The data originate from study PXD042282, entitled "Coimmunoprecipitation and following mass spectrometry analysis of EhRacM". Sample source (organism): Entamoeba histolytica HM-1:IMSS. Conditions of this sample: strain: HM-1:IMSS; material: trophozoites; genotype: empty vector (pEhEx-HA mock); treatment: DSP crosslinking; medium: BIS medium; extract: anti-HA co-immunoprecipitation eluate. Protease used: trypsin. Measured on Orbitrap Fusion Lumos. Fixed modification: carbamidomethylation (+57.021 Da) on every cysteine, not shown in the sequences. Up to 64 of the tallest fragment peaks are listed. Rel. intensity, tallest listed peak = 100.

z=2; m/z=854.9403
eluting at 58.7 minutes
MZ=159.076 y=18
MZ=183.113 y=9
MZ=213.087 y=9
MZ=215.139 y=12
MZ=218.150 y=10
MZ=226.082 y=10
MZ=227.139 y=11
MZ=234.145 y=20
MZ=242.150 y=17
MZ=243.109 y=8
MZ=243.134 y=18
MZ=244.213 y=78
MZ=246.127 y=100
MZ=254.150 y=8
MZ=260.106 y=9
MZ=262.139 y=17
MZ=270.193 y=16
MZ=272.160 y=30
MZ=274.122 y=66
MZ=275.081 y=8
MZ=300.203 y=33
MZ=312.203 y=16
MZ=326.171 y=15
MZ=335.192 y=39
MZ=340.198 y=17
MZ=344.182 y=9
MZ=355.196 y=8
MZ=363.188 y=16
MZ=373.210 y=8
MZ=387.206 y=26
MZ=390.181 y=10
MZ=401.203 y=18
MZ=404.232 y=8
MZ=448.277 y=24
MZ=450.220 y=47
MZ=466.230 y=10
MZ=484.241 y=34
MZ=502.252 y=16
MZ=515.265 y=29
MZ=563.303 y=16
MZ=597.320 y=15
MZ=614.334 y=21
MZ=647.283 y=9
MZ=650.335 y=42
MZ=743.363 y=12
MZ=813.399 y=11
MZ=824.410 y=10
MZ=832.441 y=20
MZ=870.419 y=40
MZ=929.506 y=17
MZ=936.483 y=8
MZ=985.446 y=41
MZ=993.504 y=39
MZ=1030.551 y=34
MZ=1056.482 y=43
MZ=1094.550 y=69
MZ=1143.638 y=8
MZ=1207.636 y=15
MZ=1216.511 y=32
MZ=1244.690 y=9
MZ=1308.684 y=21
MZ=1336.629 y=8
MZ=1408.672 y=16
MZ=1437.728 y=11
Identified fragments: b2 (159.076), y2 (234.145), b3-H2O (254.150), b3 (272.160), internal IET-H2O (326.171), y3 (335.192), internal IET (344.182), a4 (373.210), b4 (401.203), y4 (448.277), b5-H2O (484.241), b5 (502.252), b6-H2O (597.320), b9-NH3 (870.419), y9-CH4SO (929.506), y8 (936.483), y9 (993.504), y10-CH4SO (1030.551), y10 (1094.550), y11-CH4SO (1143.638), y11 (1207.636), y12-CH4SO (1244.690), y12 (1308.684), y13 (1437.728)
Best match: SAIETITGNM(+15.99)NIITSK
Probability correct: 99%
Chemical formula: C71H125N19O27S | Calculated mass: 1707.8713 Da | Intensity explained: 37% | Backbone bonds with an ion: 10 of 15 | Protein's organism: Entamoeba histolytica | Order taken from the database: S1-A2, N9-I12, S15-K16
Apparently also in the isolation window: CILQVENSCNQCADGYSLSTDK (3+, m/z 854.70): y2 (262.139), b2 (274.122), y3 (363.188), b3 (387.206), y4 (450.220), b4 (515.265), y5 (563.303), b5 (614.334), y6 (650.335), y7 (813.399), y9 (985.446), y10 (1056.482), y11 (1216.511)